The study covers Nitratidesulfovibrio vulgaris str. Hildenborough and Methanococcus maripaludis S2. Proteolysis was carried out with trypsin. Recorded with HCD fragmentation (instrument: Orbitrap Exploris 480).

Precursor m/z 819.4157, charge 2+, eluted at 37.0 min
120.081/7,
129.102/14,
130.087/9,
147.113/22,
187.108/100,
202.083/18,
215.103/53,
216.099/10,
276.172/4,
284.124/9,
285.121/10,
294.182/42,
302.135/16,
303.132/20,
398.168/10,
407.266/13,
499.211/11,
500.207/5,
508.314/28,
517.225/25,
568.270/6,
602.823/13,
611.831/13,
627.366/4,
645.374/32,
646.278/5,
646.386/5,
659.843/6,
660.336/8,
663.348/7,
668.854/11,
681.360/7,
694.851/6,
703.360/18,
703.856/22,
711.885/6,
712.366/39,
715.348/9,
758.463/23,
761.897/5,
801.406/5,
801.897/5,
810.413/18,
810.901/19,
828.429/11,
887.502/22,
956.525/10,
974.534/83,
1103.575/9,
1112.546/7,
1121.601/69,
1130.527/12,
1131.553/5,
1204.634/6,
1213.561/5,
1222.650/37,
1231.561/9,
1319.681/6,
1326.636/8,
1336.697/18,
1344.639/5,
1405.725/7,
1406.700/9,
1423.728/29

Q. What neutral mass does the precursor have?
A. 1636.817 Da, from (m/z − 1.00728) × 2.

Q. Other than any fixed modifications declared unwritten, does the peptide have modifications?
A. No, nothing to report.

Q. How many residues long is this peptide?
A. Number of residues: 14.

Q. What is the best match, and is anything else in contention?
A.
  DVSNTFSELHTIFK (prob. 99%)

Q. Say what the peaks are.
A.
| m/z | ion |
|---|---|
| 147.113 | y1 |
| 294.182 | y2 |
| 407.266 | y3 |
| 508.314 | y4 |
| 645.374 | y5 |
| 758.463 | y6 |
| 887.502 | y7 |
| 974.534 | y8 |
| 1121.601 | y9 |
| 1222.650 | y10 |
| 611.831 | y10(2+) |
| 1336.697 | y11 |
| 668.854 | y11(2+) |
| 1423.728 | y12 |
| 712.366 | y12(2+) |
| 761.897 | y13(2+) |
| 215.103 | b2 |
| 302.135 | b3 |
| 517.225 | b5 |
| 1231.561 | b11 |
| 1344.639 | b12 |
| 129.102 | y1-18 |
| 130.087 | y1-17 |
| 276.172 | y2-18 |
| 627.366 | y5-18 |
| 956.525 | y8-18 |
| 1204.634 | y10-18 |
| 602.823 | y10-18(2+) |
| 659.843 | y11-18(2+) |
| 660.336 | y11-17(2+) |
| 1405.725 | y12-18 |
| 1406.700 | y12-17 |
| 703.360 | y12-18(2+) |
| 703.856 | y12-17(2+) |
| 284.124 | b3-18 |
| 398.168 | b4-18 |
| 499.211 | b5-18 |
| 1213.561 | b11-18 |
| 1326.636 | b12-18 |
| 187.108 | a2 |
| 810.413 | p-18(2+) |
| 810.901 | p-17(2+) |
| 202.083 | internal SN |
| 216.099 | internal NT |
| 285.121 | internal SNT-18 |
| 303.132 | internal SNT |
| 120.081 | immonium F |

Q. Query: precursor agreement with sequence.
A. The calculated value is m/z 819.4121, and the resulting error is +4.4 ppm.

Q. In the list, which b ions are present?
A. b2, b3, b5, b11 and b12.